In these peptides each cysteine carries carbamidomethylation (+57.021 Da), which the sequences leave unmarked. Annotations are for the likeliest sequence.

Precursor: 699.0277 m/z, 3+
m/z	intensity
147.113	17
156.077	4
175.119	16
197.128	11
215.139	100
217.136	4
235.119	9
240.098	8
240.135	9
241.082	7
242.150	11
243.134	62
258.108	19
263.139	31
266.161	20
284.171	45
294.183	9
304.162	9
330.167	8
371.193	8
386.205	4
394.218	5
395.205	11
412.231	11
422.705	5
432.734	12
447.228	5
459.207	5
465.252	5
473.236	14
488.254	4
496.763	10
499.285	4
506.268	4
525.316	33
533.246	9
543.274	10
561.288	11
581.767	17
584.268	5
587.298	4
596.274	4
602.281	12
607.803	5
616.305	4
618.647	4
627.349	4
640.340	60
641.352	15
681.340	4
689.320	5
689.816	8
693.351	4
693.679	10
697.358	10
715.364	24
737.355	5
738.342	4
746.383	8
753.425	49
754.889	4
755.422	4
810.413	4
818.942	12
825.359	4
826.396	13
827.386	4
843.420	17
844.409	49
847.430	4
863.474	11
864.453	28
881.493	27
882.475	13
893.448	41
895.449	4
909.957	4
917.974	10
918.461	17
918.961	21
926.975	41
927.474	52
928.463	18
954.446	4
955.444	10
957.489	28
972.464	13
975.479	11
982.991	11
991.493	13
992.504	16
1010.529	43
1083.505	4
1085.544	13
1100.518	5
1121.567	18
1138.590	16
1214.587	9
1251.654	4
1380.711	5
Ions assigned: 147.113 is y_1, 284.171 is y_2, 412.231 is y_3, 525.316 is y_4, 640.340 is y_5, 753.425 is y_6, 881.493 is y_7, 1010.529 is y_8, 1138.590 is y_9, 1251.654 is y_10, 1380.711 is y_11, 754.889 is y_12(2+), 818.942 is y_13(2+), 926.975 is y_15(2+), 991.493 is y_16(2+), 243.134 is b_2, 330.167 is b_3, 459.207 is b_4, 587.298 is b_5, 715.364 is b_6, 844.409 is b_7, 422.705 is b_7(2+), 957.489 is b_8, 1085.544 is b_9, 543.274 is b_9(2+), 1214.587 is b_10, 607.803 is b_10(2+), 266.161 is y_2-H2O, 394.218 is y_3-H2O, 395.205 is y_3-NH3, 863.474 is y_7-H2O, 864.453 is y_7-NH3, 432.734 is y_7-NH3(2+), 992.504 is y_8-H2O, 496.763 is y_8-H2O(2+), 1121.567 is y_9-NH3, 561.288 is y_9-NH3(2+), 746.383 is y_12-NH3(2+), 810.413 is y_13-NH3(2+), 917.974 is y_15-H2O(2+), 918.461 is y_15-NH3(2+), 982.991 is y_16-NH3(2+), 697.358 is b_6-H2O, 826.396 is b_7-H2O, 827.386 is b_7-NH3, 215.139 is a_2, 693.351 is precursor-NH3(3+), 240.098 is internal-QE-H2O, 242.150 is internal-LQ, 258.108 is internal-QE, 371.193 is internal-QEL, 386.205 is internal-EKQ, 473.236 is internal-SEKQ, 499.285 is internal-KQEL, 693.679 is precursor-NH3(3+) 13C, 918.961 is y_15-NH3(2+) 13C, 927.474 is y_15(2+) 13C
Peptide: LESEKQELQEQLDLQHK
Match confidence: very strong
Chemical formula: C89H147N25O33; Calculated mass: 2094.0593 Da; Error: +0.9 ppm; Bonds covered: 16 of 16; Species: Homo sapiens; Precursor neutral mass: 2094.061 Da

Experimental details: The material is from Homo sapiens. Experimental condition: material: peripheral blood mononuclear cell nuclear extract; treatment: none (nuclear proteome); extract: nuclear extract, FASP digest; method: label-free, SAX fractionation; fraction: SAX pH 6. Peptides were produced with trypsin as the protease. MS/MS fragmentation: HCD.